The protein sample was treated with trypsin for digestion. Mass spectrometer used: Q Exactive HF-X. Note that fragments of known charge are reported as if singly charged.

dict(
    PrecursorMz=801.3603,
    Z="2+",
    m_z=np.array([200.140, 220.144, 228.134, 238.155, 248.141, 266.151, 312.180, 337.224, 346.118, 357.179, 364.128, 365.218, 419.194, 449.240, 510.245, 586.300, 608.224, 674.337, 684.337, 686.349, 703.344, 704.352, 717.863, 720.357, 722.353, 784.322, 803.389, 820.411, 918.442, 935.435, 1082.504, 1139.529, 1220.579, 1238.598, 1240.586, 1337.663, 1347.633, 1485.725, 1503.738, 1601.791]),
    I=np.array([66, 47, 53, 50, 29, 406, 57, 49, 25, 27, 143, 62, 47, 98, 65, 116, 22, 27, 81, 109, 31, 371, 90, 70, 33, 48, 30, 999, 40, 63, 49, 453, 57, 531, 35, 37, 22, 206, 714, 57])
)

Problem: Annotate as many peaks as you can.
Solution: 820.411 is y6; 1238.598 is y10; 1139.529 is y9; 266.151 is b3-H3PO4; 364.128 is b3; 586.300 is y4; 449.240 is y3; 717.863 is y12++; 684.337 is b7-H3PO4; 935.435 is y7; 365.218 is b4-H3PO4; 1220.579 is y10-H2O; 312.180 is y2; 1082.504 is y8; 419.194 is internal VGFD; 918.442 is b9-H3PO4; 1337.663 is y11; 803.389 is y6-NH3; 346.118 is b3-H2O

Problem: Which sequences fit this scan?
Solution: S[+79.9663]PVVGFDPHHHMR[+6.0201]
Match confidence: 99%

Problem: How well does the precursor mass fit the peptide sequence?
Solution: Compared with the calculated m/z (801.3606), the error amounts to -0.3 ppm.

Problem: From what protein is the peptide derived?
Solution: Transducin-like enhancer protein 4 (TLE4, Q04727), residues 419 to 431.

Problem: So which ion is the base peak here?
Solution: m/z 820.411 corresponds to y6, i.e. the last 6 residues (PHHHMR), charge 1+.